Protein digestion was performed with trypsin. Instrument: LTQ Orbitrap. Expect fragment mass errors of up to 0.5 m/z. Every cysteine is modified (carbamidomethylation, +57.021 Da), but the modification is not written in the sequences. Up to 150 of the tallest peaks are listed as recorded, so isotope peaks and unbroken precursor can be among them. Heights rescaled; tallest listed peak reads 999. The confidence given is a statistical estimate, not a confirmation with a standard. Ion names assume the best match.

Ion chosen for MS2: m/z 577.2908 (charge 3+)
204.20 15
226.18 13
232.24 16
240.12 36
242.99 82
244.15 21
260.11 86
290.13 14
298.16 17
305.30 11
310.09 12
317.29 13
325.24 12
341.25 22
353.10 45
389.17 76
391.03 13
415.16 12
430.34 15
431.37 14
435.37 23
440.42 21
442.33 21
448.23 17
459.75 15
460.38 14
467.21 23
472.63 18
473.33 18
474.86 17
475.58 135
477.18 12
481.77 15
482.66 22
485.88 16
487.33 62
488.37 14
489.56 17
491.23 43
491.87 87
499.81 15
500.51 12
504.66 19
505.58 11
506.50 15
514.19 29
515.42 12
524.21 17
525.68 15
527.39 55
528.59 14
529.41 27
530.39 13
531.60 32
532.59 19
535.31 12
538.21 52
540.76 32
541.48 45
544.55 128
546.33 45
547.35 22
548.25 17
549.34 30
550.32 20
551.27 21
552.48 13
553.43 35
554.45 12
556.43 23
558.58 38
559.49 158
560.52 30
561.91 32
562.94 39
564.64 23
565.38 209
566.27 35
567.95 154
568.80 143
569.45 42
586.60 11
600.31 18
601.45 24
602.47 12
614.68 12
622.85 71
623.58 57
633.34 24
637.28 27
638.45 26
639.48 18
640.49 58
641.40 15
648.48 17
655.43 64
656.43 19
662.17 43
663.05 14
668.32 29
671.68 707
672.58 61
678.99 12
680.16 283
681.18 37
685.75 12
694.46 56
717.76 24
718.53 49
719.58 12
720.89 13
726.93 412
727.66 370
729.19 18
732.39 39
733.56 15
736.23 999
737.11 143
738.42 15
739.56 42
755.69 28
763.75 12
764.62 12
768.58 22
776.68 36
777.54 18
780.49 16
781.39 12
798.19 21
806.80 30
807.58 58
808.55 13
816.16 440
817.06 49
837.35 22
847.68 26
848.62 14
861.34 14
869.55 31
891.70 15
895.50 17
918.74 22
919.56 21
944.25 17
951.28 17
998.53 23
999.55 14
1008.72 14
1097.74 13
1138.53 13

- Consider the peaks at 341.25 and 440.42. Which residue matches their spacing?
  The match is valine (V): gap 99.17, residue mass 99.07.

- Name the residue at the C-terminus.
  It is lysine (K).

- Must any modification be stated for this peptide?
  None.

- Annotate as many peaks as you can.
  * 736.23 = y13++
* 671.68 = y12++
* 816.16 = y14++
* 726.93 = y13-H2O++
* 544.55 = y14+++
* 260.11 = b2
* 389.17 = b3
* 622.85 = y11++
* 655.43 = y6
* 527.39 = y5
* 732.39 = b6
* 869.55 = y8
* 549.34 = y10++
* 633.34 = b5
* 435.37 = y8++
* 998.53 = y9
* 768.58 = y7
* 341.25 = y3
* 440.42 = y4
* 656.43 = y6 iso1
* 733.56 = b6 iso1
* 999.55 = y9 iso1

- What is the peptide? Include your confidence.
  VCEPFVETIQSVHGK
ID confidence: 99%
Close rivals: none found